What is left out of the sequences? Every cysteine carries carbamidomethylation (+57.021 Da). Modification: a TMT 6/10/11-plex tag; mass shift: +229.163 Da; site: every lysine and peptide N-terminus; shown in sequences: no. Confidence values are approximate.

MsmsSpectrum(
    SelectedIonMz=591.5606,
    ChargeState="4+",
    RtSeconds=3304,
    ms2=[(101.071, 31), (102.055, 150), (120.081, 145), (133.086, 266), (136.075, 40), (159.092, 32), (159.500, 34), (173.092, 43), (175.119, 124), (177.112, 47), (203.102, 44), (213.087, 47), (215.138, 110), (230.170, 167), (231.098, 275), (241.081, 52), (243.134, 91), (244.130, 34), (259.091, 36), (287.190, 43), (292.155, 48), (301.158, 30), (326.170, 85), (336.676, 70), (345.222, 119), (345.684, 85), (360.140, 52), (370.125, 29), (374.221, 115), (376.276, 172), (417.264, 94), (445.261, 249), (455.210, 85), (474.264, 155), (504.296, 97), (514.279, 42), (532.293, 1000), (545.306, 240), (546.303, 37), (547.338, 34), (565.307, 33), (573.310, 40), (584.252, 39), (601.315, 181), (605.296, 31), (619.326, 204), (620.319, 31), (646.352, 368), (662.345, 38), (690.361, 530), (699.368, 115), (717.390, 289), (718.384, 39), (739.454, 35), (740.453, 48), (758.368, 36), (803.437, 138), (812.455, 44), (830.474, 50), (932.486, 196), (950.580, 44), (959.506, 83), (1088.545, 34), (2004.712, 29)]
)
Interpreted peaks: y1 at 175.12 | y3 at 345.22 | y4 at 474.26 | y5 at 545.31 | y6 at 646.35 | y7 at 717.39 | y8 at 830.47 | y9 at 959.51 | y10 at 1088.55 | b1 at 287.19 | b2 at 374.22 | b3 at 445.26 | b4 at 532.29 | b5 at 619.33 | b6 at 690.36 | b7 at 803.44 | b8 at 932.49 | y7-H2O at 699.37 | y8-H2O at 812.46 | b4-H2O at 514.28 | b5-H2O at 601.32 | a3 at 417.26 | a4 at 504.30 | int AT at 173.09 | int TE-CO at 203.10 | int TE-H2O at 213.09 | int LT at 215.14 | int TE at 231.10 | int EE-H2O at 241.08 | int LE at 243.13 | int ATA at 244.13 | int EE at 259.09 | int TEE at 360.14 | immonium E at 102.06 | cleaved tag at 230.17
Matches:
* GSASSALELTEEELATAEAVR (confidence 99%)
Elemental formula: C96[13C]4H168N25[15N]O39
Monoisotopic mass: 2362.2067 Da
Precursor mass error: +2.8 ppm
Cleavages seen: 17 of 20
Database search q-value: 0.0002
Protein match: Cytosolic 10-formyltetrahydrofolate dehydrogenase (Aldh1l1, Q8R0Y6)
Position in protein: 308-328
Species: Mus musculus
Observed mass: 2362.213 Da
Order not shown by the fragments: L9-E11, A19-V20

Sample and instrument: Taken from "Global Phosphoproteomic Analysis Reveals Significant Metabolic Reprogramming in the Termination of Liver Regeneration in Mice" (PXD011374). The analysed material came from Mus musculus. Experimental condition: material: liver; extract: phosphopeptides (IMAC enrichment). The digestion used trypsin. These are HCD spectra acquired on Q Exactive Plus.